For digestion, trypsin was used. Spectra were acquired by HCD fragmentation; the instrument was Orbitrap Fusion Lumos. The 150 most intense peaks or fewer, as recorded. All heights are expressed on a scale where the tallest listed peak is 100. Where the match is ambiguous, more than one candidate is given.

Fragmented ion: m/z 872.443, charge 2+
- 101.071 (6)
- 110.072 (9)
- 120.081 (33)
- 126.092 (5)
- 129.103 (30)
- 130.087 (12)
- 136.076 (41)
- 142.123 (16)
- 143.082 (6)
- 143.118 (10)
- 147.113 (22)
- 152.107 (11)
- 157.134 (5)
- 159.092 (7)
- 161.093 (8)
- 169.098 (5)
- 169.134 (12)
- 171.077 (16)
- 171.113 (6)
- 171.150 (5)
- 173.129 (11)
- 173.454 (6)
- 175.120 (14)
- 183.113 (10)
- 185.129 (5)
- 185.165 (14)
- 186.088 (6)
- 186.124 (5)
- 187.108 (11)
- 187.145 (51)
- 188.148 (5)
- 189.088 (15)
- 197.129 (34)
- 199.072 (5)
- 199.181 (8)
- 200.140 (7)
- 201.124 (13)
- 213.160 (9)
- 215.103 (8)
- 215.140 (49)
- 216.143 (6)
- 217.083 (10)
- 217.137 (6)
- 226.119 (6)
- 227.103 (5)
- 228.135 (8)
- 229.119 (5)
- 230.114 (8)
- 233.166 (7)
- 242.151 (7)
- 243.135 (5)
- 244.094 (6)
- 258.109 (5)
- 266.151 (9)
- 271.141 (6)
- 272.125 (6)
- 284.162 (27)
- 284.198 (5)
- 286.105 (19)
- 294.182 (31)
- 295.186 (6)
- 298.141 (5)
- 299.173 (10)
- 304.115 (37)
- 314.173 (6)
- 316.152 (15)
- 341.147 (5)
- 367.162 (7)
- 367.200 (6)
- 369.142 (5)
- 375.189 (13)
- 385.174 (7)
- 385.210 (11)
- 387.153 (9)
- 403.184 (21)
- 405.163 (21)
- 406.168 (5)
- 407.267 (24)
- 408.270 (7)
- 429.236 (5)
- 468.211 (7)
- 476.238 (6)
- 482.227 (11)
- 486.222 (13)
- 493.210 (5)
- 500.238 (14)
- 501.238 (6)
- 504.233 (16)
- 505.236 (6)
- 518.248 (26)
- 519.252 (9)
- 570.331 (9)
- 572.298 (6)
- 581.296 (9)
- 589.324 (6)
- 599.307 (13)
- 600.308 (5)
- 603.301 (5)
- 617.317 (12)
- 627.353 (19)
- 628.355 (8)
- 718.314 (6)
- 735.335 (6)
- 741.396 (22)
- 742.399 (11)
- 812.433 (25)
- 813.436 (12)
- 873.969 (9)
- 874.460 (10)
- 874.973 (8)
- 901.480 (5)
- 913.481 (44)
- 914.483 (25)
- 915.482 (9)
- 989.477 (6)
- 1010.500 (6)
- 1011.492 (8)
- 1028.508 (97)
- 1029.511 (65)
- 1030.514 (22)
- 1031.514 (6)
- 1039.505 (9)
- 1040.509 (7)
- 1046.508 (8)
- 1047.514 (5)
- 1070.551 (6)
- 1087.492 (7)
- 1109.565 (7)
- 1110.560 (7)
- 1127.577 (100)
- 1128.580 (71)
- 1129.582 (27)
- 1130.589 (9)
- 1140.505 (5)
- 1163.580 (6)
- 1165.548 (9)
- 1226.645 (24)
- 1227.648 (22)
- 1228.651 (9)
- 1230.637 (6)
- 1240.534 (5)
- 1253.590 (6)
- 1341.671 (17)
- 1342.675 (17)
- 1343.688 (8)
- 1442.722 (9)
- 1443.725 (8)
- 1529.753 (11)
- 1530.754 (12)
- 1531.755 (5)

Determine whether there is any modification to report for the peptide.
No modification to report.

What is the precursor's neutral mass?
Result 1742.871 Da; calc: (m/z − 1.00728) × 2.

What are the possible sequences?
LTSTDVVDTANGYLFK
Match confidence: confident

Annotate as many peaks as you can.
| m/z | ion |
|---|---|
| 147.113 | y1+ |
| 294.182 | y2+ |
| 407.267 | y3+ |
| 570.331 | y4+ |
| 627.353 | y5+ |
| 741.396 | y6+ |
| 812.433 | y7+ |
| 913.481 | y8+ |
| 1028.508 | y9+ |
| 1127.577 | y10+ |
| 1226.645 | y11+ |
| 1341.671 | y12+ |
| 1442.722 | y13+ |
| 1529.753 | y14+ |
| 215.140 | b2+ |
| 518.248 | b5+ |
| 617.317 | b6+ |
| 129.103 | y1-H2O+ |
| 130.087 | y1-NH3+ |
| 1010.500 | y9-H2O+ |
| 1109.565 | y10-H2O+ |
| 1110.560 | y10-NH3+ |
| 197.129 | b2-H2O+ |
| 284.162 | b3-H2O+ |
| 385.210 | b4-H2O+ |
| 500.238 | b5-H2O+ |
| 599.307 | b6-H2O+ |
| 187.145 | a2+ |
| 589.324 | a6+ |
| 161.093 | int. TS-CO |
| 171.077 | int. TS-H2O |
| 186.088 | int. AN |
| 187.108 | int. DV-CO |
| 189.088 | int. TS |
| 199.072 | int. TD-H2O |
| 215.103 | int. DV |
| 217.083 | int. TD |
| 286.105 | int. STD-H2O |
| 298.141 | int. TDV-H2O |
| 304.115 | int. STD |
| 314.173 | int. DVV |
| 316.152 | int. TDV |
| 403.184 | int. STDV |
| 405.163 | int. TSTD |
| 120.081 | imm. F |
| 136.076 | imm. Y |
| 188.148 | a2+ M+1 |
| 216.143 | b2+ M+1 |
| 295.186 | y2+ M+1 |
| 406.168 | int. TSTD M+1 |
| 408.270 | y3+ M+1 |
| 501.238 | b5-H2O+ M+1 |
| 519.252 | b5+ M+1 |
| 600.308 | b6-H2O+ M+1 |
| 628.355 | y5+ M+1 |
| 742.399 | y6+ M+1 |
| 813.436 | y7+ M+1 |
| 914.483 | y8+ M+1 |
| 915.482 | y8+ M+2 |
| 1029.511 | y9+ M+1 |
| 1030.514 | y9+ M+2 |
| 1031.514 | y9+ M+3 |
| 1128.580 | y10+ M+1 |
| 1129.582 | y10+ M+2 |
| 1130.589 | y10+ M+3 |
| 1227.648 | y11+ M+1 |
| 1228.651 | y11+ M+2 |
| 1342.675 | y12+ M+1 |
| 1343.688 | y12+ M+2 |
| 1443.725 | y13+ M+1 |
| 1530.754 | y14+ M+1 |
| 1531.755 | y14+ M+2 |

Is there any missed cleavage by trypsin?
No.